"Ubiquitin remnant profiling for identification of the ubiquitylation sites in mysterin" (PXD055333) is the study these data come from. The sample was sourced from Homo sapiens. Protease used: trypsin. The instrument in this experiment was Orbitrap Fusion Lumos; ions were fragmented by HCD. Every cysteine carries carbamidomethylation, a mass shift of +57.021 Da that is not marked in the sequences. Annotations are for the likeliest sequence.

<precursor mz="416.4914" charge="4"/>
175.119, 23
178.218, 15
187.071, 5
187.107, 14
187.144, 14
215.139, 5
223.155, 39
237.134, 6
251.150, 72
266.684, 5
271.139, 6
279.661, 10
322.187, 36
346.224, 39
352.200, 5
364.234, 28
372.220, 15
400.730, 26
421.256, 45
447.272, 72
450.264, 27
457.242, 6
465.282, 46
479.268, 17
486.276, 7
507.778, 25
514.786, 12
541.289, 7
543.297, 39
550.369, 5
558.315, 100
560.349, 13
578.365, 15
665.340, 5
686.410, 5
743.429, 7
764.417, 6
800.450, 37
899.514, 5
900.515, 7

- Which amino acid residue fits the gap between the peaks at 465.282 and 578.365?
  The observed gap, 113.083, agrees with the residue mass of leucine or isoleucine (L/I), 113.084.

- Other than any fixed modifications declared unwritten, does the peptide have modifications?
  Yes, this peptide has a diglycine remnant of ubiquitin on K9.

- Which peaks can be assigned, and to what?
  558.32 y4+, 251.15 b2+, 447.27 b4-H2O+, 465.28 b4+, 421.26 y3+, 346.22 b3-H2O+, 223.16 a2+, 543.30 y8++, 800.45 y5+, 322.19 y2+, 364.23 b3+, 450.26 y6++, 400.73 y5++, 507.78 y7++, 175.12 y1+, 578.37 b5+, 187.14 int. LT-CO, 279.66 y4++, 541.29 y4-NH3+, 237.13 int. HV, 457.24 int. DVK[+114.0429], 187.07 int. AD, 215.14 int. LT, 899.51 y6+, 550.37 a5+

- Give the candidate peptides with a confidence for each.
  HLLTLADVK[+114.0429]HVFR
Certainty: secure, 99%
Competing matches: none

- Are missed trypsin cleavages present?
  There are none.

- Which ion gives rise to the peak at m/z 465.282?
  The ion at m/z 465.282 is b4+, corresponding to the first 4 residues (HLLT), charge 1+.

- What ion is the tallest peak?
  The ion at m/z 558.315 is y4+, corresponding to the last 4 residues (HVFR), charge 1+.

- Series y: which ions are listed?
  y1, y2, y3, y4, y5, y6, y7 and y8.